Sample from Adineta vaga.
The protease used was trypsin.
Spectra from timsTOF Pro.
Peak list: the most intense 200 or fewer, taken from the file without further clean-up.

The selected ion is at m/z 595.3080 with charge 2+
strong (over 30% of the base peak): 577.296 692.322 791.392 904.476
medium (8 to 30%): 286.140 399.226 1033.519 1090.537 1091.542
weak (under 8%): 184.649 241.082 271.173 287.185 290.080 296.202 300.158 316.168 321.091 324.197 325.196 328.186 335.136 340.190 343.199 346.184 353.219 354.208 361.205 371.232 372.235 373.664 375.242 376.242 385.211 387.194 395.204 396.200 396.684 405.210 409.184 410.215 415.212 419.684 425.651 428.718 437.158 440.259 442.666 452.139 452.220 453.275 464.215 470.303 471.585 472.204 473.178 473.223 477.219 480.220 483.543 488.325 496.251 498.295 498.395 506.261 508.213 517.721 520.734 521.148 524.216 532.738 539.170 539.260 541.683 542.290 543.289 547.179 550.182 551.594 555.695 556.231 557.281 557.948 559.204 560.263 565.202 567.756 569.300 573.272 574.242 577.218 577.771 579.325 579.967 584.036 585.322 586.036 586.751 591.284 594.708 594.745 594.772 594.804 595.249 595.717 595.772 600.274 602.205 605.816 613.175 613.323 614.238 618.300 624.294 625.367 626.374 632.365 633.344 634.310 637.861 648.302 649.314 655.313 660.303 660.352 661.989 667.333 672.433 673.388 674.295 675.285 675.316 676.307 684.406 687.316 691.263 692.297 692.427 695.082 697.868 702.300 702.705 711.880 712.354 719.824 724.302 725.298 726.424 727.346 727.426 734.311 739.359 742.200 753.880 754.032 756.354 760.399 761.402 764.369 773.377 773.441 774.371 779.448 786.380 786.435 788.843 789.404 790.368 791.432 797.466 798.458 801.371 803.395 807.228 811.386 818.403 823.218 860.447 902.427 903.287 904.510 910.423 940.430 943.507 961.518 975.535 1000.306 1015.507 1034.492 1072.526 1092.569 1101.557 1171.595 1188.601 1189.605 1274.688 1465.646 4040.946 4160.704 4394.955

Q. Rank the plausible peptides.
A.
#1 VGEIVDATTER [99%]

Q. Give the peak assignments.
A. y3 (405.210); y4 (506.261); y5 (577.296); y6 (692.322); y7 (791.392); y7++ (396.200); y8 (904.476); y9 (1033.519); y10 (1090.537); b3 (286.140); b4 (399.226); b5 (498.295); b6 (613.323); b10 (1015.507); y3-H2O (387.194); y5-NH3 (560.263); y7-H2O (773.377); y7-NH3 (774.371); y10-H2O (1072.526); a4 (371.232); a6 (585.322); precursor (1189.605); int GEI (300.158); int IVD (328.186); y10 iso1 (1091.542)

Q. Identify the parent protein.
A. Cleavage and polyadenylation specificity factor subunit 2 (EDS130_LOCUS3413, A0A813QX07, Adineta ricciae), residues 681 to 691; it is shared, with other genes numbering 9.